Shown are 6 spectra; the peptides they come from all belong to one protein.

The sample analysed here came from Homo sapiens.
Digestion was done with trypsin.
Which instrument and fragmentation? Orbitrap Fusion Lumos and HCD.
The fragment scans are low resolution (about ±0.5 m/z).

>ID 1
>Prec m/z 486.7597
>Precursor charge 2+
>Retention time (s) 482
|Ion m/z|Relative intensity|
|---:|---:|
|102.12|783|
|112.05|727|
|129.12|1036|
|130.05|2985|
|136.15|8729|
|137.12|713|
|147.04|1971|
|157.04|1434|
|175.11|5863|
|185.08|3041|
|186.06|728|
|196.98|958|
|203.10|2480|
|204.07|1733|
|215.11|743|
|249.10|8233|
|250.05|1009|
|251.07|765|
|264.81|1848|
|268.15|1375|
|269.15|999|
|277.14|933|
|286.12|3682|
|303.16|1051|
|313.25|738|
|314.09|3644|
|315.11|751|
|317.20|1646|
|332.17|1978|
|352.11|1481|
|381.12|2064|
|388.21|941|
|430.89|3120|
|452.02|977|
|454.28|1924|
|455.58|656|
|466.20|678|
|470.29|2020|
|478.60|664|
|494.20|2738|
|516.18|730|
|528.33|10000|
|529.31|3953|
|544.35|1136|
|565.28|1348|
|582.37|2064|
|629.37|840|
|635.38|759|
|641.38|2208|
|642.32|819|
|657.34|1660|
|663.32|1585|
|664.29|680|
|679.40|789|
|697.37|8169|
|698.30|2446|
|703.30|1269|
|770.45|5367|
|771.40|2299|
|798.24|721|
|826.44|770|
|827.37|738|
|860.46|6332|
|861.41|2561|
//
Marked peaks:
y2 303.16
y4 528.33
y4++ 264.81
y5 641.38
y6 770.45
b2 203.10
b3 332.17
y1-H2O 157.04
y2-NH3 286.12
b2-H2O 185.08
b3-H2O 314.09
y1 or a2 175.11
y4 13C 529.31
y5 13C 642.32
y6 13C 771.40
Proposed peptides:
1. TTELPQQR (prob. 0.99)

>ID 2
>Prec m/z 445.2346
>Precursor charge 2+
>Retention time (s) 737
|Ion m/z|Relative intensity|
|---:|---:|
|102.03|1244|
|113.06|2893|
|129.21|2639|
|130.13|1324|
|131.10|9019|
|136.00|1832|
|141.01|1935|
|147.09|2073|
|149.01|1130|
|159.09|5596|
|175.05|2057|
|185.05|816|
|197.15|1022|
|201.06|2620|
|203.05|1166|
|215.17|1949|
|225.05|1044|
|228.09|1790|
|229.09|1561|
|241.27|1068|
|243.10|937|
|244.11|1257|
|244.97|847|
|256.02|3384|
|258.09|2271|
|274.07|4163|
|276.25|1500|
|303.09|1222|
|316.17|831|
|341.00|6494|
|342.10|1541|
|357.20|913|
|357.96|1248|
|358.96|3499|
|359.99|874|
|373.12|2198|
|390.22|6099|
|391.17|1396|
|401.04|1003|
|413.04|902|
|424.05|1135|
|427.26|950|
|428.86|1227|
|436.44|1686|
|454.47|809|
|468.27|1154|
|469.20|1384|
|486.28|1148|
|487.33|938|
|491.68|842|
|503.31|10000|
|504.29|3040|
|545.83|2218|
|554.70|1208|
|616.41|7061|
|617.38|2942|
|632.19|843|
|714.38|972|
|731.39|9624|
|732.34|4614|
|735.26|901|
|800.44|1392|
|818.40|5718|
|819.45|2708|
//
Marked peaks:
y1 147.09
y2 276.25
y3 390.22
y4 503.31
y5 616.41
y6 731.39
y7 818.40
b2 159.09
b3 274.07
y4-NH3 486.28
y6-NH3 714.38
y7-H2O 800.44
b2-H2O 141.01
b3-H2O 256.02
a2 131.10
precursor-H2O++ 436.44
y3 13C 391.17
y4 13C 504.29
y5 13C 617.38
y6 13C 732.34
y7 13C 819.45
Proposed peptides:
1. ASDILNEK (prob. 0.99)

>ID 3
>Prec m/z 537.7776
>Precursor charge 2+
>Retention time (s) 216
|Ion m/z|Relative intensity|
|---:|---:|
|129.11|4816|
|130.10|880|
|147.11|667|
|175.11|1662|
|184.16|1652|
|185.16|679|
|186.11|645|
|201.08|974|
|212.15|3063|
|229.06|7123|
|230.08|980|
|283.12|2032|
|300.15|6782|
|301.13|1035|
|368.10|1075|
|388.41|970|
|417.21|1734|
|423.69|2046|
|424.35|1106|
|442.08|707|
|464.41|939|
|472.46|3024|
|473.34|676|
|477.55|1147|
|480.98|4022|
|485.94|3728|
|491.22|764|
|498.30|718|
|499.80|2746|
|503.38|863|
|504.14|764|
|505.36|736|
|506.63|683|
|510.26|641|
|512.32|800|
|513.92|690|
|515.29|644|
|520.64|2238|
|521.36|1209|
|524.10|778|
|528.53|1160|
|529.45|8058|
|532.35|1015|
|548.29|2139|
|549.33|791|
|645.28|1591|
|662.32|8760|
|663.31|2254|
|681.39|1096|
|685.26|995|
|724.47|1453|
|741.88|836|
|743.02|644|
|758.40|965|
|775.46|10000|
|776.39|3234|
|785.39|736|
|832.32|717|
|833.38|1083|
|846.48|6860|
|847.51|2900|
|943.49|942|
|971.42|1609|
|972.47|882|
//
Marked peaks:
y1 175.11
y3 417.21
y4 548.29
y5 662.32
y6 775.46
y6++ 388.41
y7 846.48
y7++ 423.69
y8++ 480.98
b2 229.06
b3 300.15
y5-NH3 645.28
y6-NH3 758.40
y8-NH3 943.49
b2-NH3 212.15
b3-NH3 283.12
b5-NH3 510.26
a2 201.08
y4 13C 549.33
y5 13C 663.31
y6 13C 776.39
y7 13C 847.51
Proposed peptides:
1. NNALNMNKR (prob. 0.99)

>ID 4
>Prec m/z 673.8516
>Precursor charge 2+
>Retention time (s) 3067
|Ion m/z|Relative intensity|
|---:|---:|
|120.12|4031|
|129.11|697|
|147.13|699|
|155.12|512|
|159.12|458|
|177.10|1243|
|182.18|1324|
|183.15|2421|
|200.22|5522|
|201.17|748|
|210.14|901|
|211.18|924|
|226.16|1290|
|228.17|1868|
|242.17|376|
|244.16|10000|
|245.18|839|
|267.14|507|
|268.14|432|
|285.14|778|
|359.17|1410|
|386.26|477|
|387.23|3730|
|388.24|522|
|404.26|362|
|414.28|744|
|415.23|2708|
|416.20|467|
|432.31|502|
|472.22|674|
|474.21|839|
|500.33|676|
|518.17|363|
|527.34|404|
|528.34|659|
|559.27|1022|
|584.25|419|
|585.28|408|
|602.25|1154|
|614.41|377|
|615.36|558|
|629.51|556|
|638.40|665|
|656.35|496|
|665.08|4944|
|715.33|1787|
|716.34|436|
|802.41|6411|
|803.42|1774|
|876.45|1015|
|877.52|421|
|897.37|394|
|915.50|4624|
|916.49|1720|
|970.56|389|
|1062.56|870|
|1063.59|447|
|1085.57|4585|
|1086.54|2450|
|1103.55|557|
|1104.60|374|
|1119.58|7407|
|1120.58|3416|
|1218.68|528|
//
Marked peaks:
y1 147.13
y2 244.16
y3 359.17
y4 474.21
y5 602.25
y6 715.33
y7 802.41
y8 915.50
y9 1062.56
y10 1119.58
y11 1218.68
b2 228.17
b3 285.14
b4 432.31
b10 1103.55
y1-H2O 129.11
y2-H2O 226.16
y5-H2O 584.25
y8-H2O 897.37
b2-H2O 210.14
b2-NH3 211.18
b3-H2O 267.14
b4-H2O 414.28
b4-NH3 415.23
b5-H2O 527.34
b5-NH3 528.34
b6-H2O 614.41
b6-NH3 615.36
b9-H2O 970.56
b10-H2O 1085.57
a2 200.22
a4 404.26
precursor-H2O++ 665.08
imm F 120.12
b4-NH3 13C 416.20
y6 13C 716.34
y7 13C 803.42
y8 13C 916.49
y9 13C 1063.59
b10 13C 1104.60
y10 13C 1120.58
Proposed peptides:
1. QVGFLSLQDDPK (prob. 0.99)

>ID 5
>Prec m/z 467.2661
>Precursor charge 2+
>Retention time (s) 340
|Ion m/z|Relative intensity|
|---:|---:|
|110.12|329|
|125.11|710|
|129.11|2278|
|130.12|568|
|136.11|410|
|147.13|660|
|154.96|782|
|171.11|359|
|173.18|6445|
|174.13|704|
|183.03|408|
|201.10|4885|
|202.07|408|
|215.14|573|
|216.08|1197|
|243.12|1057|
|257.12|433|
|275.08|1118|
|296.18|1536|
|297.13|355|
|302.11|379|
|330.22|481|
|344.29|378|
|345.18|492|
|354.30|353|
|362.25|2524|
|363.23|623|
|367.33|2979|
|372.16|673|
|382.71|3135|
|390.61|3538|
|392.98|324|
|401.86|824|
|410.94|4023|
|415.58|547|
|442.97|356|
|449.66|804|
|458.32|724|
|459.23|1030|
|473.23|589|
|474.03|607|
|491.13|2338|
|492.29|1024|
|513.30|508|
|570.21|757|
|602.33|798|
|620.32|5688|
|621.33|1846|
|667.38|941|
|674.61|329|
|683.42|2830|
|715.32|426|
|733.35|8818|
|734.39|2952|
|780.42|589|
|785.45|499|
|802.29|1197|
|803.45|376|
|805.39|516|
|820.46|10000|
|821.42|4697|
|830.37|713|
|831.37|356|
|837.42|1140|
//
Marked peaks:
y1 147.13
y2 275.08
y3 362.25
y4 491.13
y5 620.32
y6 733.35
y6++ 367.33
y7 820.46
y7++ 410.94
b2 201.10
y1-H2O 129.11
y2-H2O 257.12
y3-H2O 344.29
y3-NH3 345.18
y4-H2O 473.23
y5-H2O 602.33
y6-H2O 715.32
y7-H2O++ 401.86
b2-H2O 183.03
b3-H2O 296.18
a2 173.18
precursor-H2O++ 458.32
precursor-NH3++ 459.23
y3 13C 363.23
y4 13C 492.29
y5 13C 621.33
y6 13C 734.39
y7 13C 821.42
Proposed peptides:
1. LSLEESKK (prob. 0.99)

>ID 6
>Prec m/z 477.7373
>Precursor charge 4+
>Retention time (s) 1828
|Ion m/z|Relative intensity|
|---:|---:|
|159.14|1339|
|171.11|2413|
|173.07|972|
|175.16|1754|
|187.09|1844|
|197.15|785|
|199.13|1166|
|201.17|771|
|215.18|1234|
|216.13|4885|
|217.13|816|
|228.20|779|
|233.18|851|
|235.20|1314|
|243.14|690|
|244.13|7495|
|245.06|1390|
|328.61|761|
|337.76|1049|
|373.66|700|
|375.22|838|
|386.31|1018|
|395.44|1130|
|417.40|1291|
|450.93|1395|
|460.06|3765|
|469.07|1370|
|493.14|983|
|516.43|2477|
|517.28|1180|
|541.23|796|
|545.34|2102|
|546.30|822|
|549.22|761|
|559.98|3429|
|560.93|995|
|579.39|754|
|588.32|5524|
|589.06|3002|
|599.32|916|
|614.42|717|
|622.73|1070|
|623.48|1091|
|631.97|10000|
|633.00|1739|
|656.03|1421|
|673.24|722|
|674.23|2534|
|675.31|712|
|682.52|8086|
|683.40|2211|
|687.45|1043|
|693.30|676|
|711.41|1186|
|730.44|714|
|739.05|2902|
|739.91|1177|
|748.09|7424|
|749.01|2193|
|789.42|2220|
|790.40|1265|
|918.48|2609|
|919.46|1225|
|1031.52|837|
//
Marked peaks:
y1 175.16
y3 417.40
y4 545.34
y5++ 337.76
y6 789.42
y7 918.48
y7++ 460.06
y8 1031.52
y8++ 516.43
y9++ 559.98
y9+++ 373.66
y10++ 588.32
y11++ 631.97
y13++ 748.09
b2 171.11
b3 228.20
y10-H2O++ 579.39
y13-H2O++ 739.05
y6++ or b8++ 395.44
y12++ or b13++ 682.52
imm W 159.14
y4 13C 546.30
y7 13C 919.46
Proposed peptides:
1. GIGWMTSGSLEDEKNKR (prob. 0.99)

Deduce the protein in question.
Nebulin (NEB, P20929).